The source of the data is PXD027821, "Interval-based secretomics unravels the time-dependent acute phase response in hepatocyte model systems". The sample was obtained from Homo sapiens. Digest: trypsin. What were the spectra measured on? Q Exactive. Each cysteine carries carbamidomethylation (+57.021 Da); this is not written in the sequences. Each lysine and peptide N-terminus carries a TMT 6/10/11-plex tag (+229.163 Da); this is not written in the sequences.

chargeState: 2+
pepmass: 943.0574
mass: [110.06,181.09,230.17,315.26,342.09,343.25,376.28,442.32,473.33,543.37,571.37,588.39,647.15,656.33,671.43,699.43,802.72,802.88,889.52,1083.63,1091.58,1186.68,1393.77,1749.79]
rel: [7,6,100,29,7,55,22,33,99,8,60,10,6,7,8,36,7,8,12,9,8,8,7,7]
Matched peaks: {"y1": 376.28, "y2": 473.33, "y6": 889.52, "y9": 1186.68, "b1": 343.25, "b2": 442.32, "b3": 571.37, "b4": 699.43, "b8": 1083.63, "a1": 315.26, "a3": 543.37, "a4": 671.43, "cleaved tag": 230.17}
Possible peptides:
1) IVEQPTVSVTEPK (confidence 99%)
Precursor error: +1.5 ppm
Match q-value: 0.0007
Source protein: DNA polymerase delta subunit 3 (POLD3, Q15054)
Residues: 262-274